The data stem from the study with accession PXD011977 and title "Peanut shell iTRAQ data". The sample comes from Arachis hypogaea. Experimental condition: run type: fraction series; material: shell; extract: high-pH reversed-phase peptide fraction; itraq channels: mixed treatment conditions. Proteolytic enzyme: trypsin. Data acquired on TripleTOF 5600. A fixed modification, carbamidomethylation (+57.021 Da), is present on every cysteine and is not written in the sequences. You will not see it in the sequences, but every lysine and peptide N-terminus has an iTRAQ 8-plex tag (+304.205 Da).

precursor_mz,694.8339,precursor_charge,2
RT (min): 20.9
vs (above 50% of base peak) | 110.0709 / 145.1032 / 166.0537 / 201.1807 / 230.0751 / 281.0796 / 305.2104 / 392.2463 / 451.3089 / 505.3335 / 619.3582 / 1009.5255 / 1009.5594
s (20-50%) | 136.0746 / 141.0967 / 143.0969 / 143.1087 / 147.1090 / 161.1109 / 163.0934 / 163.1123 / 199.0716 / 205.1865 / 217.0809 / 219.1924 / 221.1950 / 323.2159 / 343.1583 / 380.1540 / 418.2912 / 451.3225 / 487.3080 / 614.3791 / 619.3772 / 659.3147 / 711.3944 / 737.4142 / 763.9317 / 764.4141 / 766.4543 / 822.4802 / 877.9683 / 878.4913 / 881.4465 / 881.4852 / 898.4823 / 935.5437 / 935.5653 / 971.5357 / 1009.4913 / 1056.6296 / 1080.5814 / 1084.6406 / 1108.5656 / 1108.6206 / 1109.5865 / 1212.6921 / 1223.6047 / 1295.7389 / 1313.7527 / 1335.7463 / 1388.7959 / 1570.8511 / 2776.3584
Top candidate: SINFDQVDM(+15.99)
ID confidence: 99%
Modified residues: oxidation on M9
Chemical formula: C52[13C]7H93N14[15N]O21S
Theoretical neutral mass: 1387.6596 Da
Mass error: -4.6 ppm
Explained intensity: 22%
Precursor neutral mass: 1387.653 Da
Fragment assignments: {"y2": 281.0796, "b6": 1009.5255, "y1": 166.0537, "b2": 505.3335, "b1": 392.2463, "y2-CH4SO": 217.0809, "b4": 766.4543, "b3": 619.3772, "b8": 1223.6047, "y3": 380.1540}